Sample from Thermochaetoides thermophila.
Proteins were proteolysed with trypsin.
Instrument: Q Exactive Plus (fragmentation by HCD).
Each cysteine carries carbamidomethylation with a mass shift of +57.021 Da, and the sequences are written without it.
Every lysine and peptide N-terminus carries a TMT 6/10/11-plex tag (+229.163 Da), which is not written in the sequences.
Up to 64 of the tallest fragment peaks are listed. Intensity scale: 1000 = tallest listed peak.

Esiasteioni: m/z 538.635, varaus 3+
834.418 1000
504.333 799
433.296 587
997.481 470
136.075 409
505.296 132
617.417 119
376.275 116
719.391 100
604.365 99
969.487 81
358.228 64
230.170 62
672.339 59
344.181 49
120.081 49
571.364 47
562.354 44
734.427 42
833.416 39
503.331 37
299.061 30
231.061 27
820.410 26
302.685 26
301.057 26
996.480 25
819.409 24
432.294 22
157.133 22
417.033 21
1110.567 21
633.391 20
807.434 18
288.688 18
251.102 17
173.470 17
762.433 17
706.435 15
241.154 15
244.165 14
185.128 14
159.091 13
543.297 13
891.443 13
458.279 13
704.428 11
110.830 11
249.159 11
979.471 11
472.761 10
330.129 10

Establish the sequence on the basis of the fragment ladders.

Precursor m/z = 538.635, charge = 3+, neutral mass = 1612.883 Da.

y series, read from the C-terminus, starting from water plus a proton (19.018):
y1 376.275: +357.257 = K(+229.16)
y2 433.296: +57.021 = G
y3 504.333: +71.037 = A
y4 617.417: +113.084 = L/I
Gap from the last y ion to MH+: 996.47 = residues left unassigned

b ions, from the N-terminus, starting at a proton (1.007):
b1 358.228: +357.221 = Q with the terminal +229.16
b2 505.296: +147.068 = F
b3 604.365: +99.069 = V
b4 719.391: +115.026 = D
b5 834.418: +115.027 = D
b6 997.481: +163.063 = Y
b7 1110.567: +113.086 = L/I
MH+ less water exceeds the last b ion by 485.31, corresponding to maybe K(+229.16) + Q; order not shown

Answer: the peptide is QFVDDYLAGK, with calculated mass 1612.887 Da. The masses do not tell L from I, so that choice is not read from the ladders.

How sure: 99%
Ions assigned:
  376.275 y1
  433.296 y2
  504.333 y3
  617.417 y4
  358.228 b1
  505.296 b2
  604.365 b3
  719.391 b4
  834.418 b5
  997.481 b6
  1110.567 b7
  979.471 b6-H2O
  969.487 a6
  157.133 int. LA-CO
  185.128 int. LA
  231.061 int. DD
  330.129 int. VDD
  120.081 imm(F)
  136.075 imm(Y)
  230.170 tag ion